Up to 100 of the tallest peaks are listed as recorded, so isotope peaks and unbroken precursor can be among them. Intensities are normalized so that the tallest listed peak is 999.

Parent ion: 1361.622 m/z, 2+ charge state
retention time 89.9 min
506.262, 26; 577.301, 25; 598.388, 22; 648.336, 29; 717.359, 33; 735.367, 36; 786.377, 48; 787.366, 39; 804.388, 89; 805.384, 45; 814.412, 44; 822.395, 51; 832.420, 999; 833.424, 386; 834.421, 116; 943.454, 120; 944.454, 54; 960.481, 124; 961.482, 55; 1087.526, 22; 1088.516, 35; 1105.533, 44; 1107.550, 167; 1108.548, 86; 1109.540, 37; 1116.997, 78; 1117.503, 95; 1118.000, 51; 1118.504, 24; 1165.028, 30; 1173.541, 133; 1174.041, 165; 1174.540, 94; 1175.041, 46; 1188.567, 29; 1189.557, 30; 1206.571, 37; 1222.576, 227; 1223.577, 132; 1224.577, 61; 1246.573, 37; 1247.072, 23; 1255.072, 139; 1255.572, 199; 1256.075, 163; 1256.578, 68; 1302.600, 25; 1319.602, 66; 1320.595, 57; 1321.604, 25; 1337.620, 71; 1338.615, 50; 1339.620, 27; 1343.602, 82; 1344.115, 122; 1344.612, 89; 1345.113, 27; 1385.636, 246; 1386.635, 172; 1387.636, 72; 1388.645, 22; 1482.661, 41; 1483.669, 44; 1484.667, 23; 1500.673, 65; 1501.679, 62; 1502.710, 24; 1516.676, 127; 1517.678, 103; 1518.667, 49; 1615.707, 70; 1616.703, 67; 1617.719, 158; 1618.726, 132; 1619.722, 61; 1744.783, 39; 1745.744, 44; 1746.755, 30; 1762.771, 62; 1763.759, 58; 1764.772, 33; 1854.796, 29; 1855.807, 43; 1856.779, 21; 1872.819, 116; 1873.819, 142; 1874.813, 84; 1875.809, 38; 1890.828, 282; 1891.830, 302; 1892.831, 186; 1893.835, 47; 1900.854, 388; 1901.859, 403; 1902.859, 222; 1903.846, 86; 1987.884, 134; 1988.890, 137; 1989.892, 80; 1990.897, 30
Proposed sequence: NVYIGTSSPWTMYDFQPGTAEVMK, very strong, 99%
Molecular formula: C123H180N28O38S2 | Calculated mass: 2721.2455 Da | Bonds covered: 16 of 23 | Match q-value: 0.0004 | Observed mass: 2721.229 Da
Ions assigned: 506.262: y4, 577.301: y5, 648.336: b6, 717.359: b7-H2O, 735.367: b7, 804.388: b8-H2O, 805.384: b8-H2O 13C, 814.412: y8-H2O, 822.395: b8, 832.420: y8, 833.424: y8 13C, 834.421: y8 13C2, 943.454: y9-NH3, 944.454: y9-NH3 13C, 960.481: y9, 961.482: y9 13C, 1087.526: b10-H2O, 1088.516: b10-NH3, 1105.533: b10, 1107.550: y10, 1108.548: y10 13C, 1116.997: y20^2, 1117.503: y20^2 13C, 1118.000: y20^2 13C2, 1118.504: y20^2 13C3, 1165.028: y21-NH3^2, 1173.541: y21^2, 1174.041: y21^2 13C, 1174.540: y21^2 13C2, 1175.041: y21^2 13C3, 1188.567: b11-H2O, 1189.557: b11-NH3, 1206.571: b11, 1222.576: y11, 1223.577: y11 13C, 1224.577: y11 13C2, 1246.573: y22-NH3^2, 1247.072: y22-NH3^2 13C, 1255.072: y22^2, 1255.572: y22^2 13C, 1256.075: y22^2 13C2, 1256.578: y22^2 13C3, 1319.602: b12-H2O, 1320.595: b12-H2O 13C, 1321.604: b12-H2O 13C2, 1337.620: b12, 1338.615: b12 13C, 1339.620: b12 13C2, 1385.636: y12, 1386.635: y12 13C, 1387.636: y12 13C2, 1388.645: y12 13C3, 1482.661: b13-H2O, 1483.669: b13-NH3, 1484.667: b13-NH3 13C, 1500.673: b13, 1501.679: b13 13C, 1516.676: y13, 1517.678: y13 13C, 1615.707: b14, 1616.703: b14 13C, 1617.719: y14, 1618.726: y14 13C, 1619.722: y14 13C2, 1744.783: b15-H2O, 1745.744: b15-NH3, 1746.755: b15-NH3 13C, 1762.771: b15, 1872.819: b16-H2O, 1873.819: b16-H2O 13C, 1874.813: b16-H2O 13C2, 1875.809: b16-H2O 13C3, 1890.828: b16, 1891.830: b16 13C, 1892.831: b16 13C2, 1893.835: b16 13C3, 1900.854: y16, 1901.859: y16 13C, 1902.859: y16 13C2, 1903.846: y16 13C3, 1987.884: b17, 1988.890: b17 13C, 1989.892: b17 13C2, 1990.897: b17 13C3

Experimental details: Peptides were generated by digestion with trypsin. The fragmentation method was CID, and the measurements were made on LTQ Orbitrap Velos.